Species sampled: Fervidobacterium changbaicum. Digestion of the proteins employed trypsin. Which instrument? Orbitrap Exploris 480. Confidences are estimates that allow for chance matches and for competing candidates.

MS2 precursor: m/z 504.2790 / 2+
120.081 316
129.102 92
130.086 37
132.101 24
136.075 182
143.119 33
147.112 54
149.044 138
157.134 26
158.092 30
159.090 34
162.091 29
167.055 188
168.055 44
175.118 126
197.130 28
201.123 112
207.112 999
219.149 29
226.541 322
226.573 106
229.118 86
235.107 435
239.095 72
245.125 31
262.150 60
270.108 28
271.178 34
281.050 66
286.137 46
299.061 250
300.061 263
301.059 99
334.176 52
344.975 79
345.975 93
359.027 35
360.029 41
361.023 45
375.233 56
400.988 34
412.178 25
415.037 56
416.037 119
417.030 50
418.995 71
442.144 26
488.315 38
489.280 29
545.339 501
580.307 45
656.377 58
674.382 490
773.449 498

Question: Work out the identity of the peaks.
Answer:
immonium F	120.081
y(1)-NH3	158.092
y(1)	175.118
internal LS	201.123
a(2)	207.112
internal VE	229.118
b(2)	235.107
y(2)-NH3	245.125
y(2)	262.150
internal VEG	286.137
b(3)	334.176
y(3)	375.233
y(4)	488.315
y(5)	545.339
y(6)-H2O	656.377
y(6)	674.382
y(7)	773.449

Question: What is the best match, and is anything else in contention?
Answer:
1) SFVEGILSR - 99%

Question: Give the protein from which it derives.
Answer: TIGR03960 family radical SAM protein (CBS1_02955, A0ABX5QQQ5), residues 486 to 494.

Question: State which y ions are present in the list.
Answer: y1, y2, y3, y4, y5, y6 and y7.

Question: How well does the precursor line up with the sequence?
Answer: The error is -1.3 ppm relative to the theoretical m/z of 504.2796.

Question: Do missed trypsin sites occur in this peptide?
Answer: Missed cleavages: none.